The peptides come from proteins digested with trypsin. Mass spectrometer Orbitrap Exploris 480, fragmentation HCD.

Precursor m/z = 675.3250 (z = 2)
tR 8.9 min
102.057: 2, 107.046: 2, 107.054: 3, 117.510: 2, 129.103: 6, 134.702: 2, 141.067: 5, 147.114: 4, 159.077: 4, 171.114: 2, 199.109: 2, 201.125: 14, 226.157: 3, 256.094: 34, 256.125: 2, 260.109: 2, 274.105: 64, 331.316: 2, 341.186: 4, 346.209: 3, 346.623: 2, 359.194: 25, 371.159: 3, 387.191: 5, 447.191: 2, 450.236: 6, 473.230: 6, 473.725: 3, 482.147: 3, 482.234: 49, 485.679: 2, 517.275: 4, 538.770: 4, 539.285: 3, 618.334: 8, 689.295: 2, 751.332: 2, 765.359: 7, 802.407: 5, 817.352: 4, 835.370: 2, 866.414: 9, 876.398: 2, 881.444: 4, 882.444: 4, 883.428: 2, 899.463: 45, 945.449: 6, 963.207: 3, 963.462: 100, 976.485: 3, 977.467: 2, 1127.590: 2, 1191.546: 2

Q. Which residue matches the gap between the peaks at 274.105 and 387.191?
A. Taking the difference yields 113.086, in agreement with leucine or isoleucine (L/I), residue mass 113.084.

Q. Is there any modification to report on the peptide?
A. Yes. To be listed: oxidation on M7.

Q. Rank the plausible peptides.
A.
* ASDIPTM[+15.9949]TGNAQK (very high)

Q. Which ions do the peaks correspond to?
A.
y1-H2O+ 129.103
b2-H2O+ 141.067
y1+ 147.114
b2+ 159.077
internal-PT-CO 171.114
internal-PT 199.109
b3-H2O+ 256.094
b3+ 274.105
y3+ 346.209
a4+ 359.194
b4+ 387.191
internal-PTM[+15.9949]T 447.191
y9-CH4SO++ 450.236
y9-H2O++ 473.230
y9-NH3++ 473.725
y9++ 482.234
y5+ 517.275
y10++ 538.770
y7+ 765.359
y8-CH4SO+ 802.407
y8+ 866.414
y9-CH4SO+ 899.463
y9-H2O+ 945.449
y9+ 963.462

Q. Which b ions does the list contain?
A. b2, b3 and b4.

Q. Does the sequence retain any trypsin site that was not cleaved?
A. The peptide contains none.

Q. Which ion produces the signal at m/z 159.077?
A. The m/z 159.077 peak is b2+, meaning the first 2 residues (AS), charge 1+.